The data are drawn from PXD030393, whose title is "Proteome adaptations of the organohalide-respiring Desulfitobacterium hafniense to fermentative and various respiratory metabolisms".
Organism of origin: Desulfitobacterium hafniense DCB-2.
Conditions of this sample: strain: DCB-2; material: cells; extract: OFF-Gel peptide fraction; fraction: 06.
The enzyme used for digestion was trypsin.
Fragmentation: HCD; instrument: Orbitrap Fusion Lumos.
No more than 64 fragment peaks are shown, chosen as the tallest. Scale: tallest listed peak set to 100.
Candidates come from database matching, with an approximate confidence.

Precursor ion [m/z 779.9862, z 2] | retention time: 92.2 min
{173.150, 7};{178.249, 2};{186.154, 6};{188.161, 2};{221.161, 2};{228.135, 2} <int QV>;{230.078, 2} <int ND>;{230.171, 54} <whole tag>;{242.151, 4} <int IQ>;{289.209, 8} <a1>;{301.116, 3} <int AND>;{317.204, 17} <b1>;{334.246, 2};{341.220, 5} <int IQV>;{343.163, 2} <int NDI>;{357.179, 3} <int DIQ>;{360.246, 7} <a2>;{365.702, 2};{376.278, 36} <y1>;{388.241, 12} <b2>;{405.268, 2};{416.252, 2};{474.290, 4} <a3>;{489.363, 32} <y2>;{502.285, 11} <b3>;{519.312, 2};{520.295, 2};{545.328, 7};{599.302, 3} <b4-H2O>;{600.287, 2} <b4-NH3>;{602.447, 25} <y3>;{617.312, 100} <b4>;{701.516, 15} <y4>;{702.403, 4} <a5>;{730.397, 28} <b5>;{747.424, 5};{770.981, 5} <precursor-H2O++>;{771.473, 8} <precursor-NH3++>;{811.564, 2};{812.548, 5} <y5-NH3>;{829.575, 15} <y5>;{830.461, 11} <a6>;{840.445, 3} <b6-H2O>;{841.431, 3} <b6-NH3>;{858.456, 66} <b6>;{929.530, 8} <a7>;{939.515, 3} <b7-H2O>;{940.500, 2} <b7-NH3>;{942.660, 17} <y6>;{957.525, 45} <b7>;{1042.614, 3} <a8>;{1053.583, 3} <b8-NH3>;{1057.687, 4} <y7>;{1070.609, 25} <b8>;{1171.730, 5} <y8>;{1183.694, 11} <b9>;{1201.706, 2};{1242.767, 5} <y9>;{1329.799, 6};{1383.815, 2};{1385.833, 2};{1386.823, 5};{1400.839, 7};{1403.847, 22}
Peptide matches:
1. (+229.16)-SANDIQVILK(+229.16) (99%)
Modifications: a TMT 6/10/11-plex tag on the N-terminus and a TMT 6/10/11-plex tag on K10 | Elemental formula: C64[13C]8H125N15[15N]2O20 | Theoretical neutral mass: 1557.9496 Da | Mass error: +5.3 ppm | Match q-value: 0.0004 | Source protein: Methyl-accepting chemotaxis sensory transducer (Dhaf_4516, B8FWL9) | Location: 225-234 | Order not fixed by the main ion series: none